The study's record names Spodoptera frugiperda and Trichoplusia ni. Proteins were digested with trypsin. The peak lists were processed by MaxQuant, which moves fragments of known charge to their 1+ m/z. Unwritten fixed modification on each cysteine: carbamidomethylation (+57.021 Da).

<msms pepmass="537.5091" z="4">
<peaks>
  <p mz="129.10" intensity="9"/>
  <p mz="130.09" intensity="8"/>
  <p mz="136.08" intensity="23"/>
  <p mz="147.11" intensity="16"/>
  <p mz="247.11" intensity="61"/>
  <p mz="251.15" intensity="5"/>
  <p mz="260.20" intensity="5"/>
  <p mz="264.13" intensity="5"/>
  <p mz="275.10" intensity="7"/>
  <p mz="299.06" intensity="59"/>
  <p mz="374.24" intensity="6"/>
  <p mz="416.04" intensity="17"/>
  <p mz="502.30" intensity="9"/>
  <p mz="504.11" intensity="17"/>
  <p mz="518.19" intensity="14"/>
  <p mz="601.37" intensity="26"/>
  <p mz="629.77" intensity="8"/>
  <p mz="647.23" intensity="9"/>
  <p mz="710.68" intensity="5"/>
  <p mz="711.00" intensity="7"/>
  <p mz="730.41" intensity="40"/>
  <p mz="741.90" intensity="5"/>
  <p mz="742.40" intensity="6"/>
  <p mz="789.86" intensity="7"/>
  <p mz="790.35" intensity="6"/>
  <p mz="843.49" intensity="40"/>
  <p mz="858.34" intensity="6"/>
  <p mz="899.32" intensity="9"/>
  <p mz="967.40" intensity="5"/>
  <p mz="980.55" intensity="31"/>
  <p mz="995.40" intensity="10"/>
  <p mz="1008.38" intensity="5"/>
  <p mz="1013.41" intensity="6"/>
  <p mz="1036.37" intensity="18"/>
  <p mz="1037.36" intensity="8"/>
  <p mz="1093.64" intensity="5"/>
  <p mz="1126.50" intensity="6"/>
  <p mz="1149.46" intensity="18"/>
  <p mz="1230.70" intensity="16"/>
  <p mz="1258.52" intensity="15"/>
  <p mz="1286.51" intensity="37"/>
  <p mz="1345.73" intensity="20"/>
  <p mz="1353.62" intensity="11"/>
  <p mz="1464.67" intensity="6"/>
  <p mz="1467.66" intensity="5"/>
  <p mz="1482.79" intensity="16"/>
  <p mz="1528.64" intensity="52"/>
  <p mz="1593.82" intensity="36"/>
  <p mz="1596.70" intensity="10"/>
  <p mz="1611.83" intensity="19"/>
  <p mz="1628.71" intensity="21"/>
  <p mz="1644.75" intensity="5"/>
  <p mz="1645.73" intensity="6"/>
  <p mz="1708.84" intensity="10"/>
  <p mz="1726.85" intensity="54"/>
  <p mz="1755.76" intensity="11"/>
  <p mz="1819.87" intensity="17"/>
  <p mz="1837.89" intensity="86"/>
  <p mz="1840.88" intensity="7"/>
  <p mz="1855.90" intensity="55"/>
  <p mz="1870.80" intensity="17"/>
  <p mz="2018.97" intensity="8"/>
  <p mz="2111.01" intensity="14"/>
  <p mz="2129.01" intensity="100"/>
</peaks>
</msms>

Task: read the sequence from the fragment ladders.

The precursor at m/z 537.5091, charge 4+, has a neutral mass of 2146.007 Da.

y ladder, starting at 19.018 for water plus a proton, read from the C-terminus:
y1 147.11: +128.09 = K
y2 260.20: +113.09 = L/I
y3 374.24: +114.04 = N
y4 502.30: +128.06 = Q
y5 601.37: +99.07 = V
y6 730.41: +129.04 = E
y7 843.49: +113.08 = L/I
y8 980.55: +137.06 = H
y9 1093.64: +113.09 = L/I
y10 1230.70: +137.06 = H
y11 1345.73: +115.03 = D
y12 1482.79: +137.06 = H
y13 1611.83: +129.04 = E
y14 1726.85: +115.02 = D
y15 1855.90: +129.05 = E
y16 2018.97: +163.07 = Y
Mass difference, last y ion to MH+: 128.04 = Q

Result: QYEDEHDHLHLEVQNIK, 2146.008 Da (calculated). Note that the steps do not separate L from I.

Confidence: 99%
Peak identities: 147.11 is y1, 260.20 is y2, 374.24 is y3, 502.30 is y4, 601.37 is y5, 730.41 is y6, 843.49 is y7, 980.55 is y8, 1093.64 is y9, 1230.70 is y10, 1345.73 is y11, 1482.79 is y12, 741.90 is y12 2+, 1611.83 is y13, 1726.85 is y14, 1855.90 is y15, 2018.97 is y16, 1645.73 is b13, 129.10 is y1-H2O, 130.09 is y1-NH3, 1593.82 is y13-H2O, 1708.84 is y14-H2O, 1837.89 is y15-H2O, 275.10 is b2-NH3, 518.19 is b4-H2O, 647.23 is b5-H2O, 899.32 is b7-H2O, 1036.37 is b8-H2O, 1037.36 is b8-NH3, 1149.46 is b9-H2O, 1286.51 is b10-H2O, 1528.64 is b12-H2O, 1628.71 is b13-NH3, 1755.76 is b14-H2O, 1870.80 is b15-NH3, 264.13 is a2, 251.15 is HL internal, 136.08 is imm(Y), 742.40 is y12 2+ 13C